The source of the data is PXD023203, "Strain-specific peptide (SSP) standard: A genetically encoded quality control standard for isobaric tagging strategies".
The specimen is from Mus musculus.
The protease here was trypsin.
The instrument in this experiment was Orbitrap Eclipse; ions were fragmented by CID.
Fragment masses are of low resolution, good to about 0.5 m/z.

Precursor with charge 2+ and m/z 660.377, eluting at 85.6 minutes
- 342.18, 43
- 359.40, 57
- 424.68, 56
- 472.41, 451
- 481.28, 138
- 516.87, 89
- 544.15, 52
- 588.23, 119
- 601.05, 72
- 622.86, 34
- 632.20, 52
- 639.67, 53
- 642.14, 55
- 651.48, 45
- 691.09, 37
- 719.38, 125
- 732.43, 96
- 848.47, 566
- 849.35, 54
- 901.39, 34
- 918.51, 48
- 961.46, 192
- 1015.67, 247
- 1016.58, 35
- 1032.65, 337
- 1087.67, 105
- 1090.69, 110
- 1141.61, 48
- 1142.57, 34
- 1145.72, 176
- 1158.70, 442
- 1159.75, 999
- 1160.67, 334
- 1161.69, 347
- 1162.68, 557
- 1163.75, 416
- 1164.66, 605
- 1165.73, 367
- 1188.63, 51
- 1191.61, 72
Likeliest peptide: (+304.21)-PWMEIALR
Reliability: 0.99
Elemental formula: C55[13C]7H99N13[15N]2O14S
Share of listed intensity explained: 30%
From protein: Indoleamine 2,3-dioxygenase 2 (Ido2, Q8R0V5)
Location: 42-49
Neutral mass: 1318.739 Da
Peak labels: 359.40 y3, 472.41 y4, 732.43 y6, 918.51 y7, 588.23 b2, 719.38 b3, 848.47 b4, 961.46 b5, 1032.65 b6, 1145.72 b7, 342.18 y3-NH3, 901.39 y7-NH3, 651.48 prec-H2O^2, 849.35 b4 isotope